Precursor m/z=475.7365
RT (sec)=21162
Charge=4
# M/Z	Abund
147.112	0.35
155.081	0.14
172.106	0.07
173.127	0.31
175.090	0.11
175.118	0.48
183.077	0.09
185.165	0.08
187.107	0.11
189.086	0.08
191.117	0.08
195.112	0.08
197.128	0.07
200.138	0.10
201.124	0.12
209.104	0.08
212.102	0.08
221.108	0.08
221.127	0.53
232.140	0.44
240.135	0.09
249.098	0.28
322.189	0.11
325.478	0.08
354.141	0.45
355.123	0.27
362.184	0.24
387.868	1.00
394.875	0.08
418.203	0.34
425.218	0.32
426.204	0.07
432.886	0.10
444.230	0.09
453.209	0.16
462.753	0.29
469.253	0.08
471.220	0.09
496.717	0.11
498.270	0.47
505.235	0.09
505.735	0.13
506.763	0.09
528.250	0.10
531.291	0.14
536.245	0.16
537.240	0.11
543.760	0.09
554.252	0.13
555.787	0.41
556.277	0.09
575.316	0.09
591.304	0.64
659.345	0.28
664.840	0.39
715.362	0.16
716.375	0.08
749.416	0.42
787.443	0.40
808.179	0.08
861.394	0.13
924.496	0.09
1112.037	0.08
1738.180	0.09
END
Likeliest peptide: QAGDVTFADAHKQLGEGR (near certain, 99%)
Modifications: none
Monoisotopic mass: 1898.9235 Da
Mass error: -3.5 ppm
Share of listed intensity explained: 50%
Backbone bonds with an ion: 12 of 17
Protein: RRM domain-containing protein (TRIADDRAFT_23659, B3RTL0)
Residues: 126-143
Order not fixed by the main ion series: Q1-V5, G15-E16
Labelled peaks: y1+ 175.118; y2+ 232.140; y4+ 418.203; y5+ 531.291; y6+ 659.345; y7+ 787.443; y8+ 924.496; y8++ 462.753; y9++ 498.270; y10++ 555.787; y11++ 591.304; y12++ 664.840; y13++ 715.362; b5+ 471.220; b2-NH3+ 183.077; b4-H2O+ 354.141; b4-NH3+ 355.123; b5-H2O+ 453.209; b6-H2O+ 554.252; a2+ 172.106; internal VT-CO 173.127; internal VT 201.124; internal AH 209.104

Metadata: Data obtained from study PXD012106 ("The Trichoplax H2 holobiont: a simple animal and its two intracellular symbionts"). The sample derives from Trichoplax sp. H2. Conditions of this sample: material: whole animals. The protease used was trypsin. How were the spectra acquired? On Q Exactive, using HCD.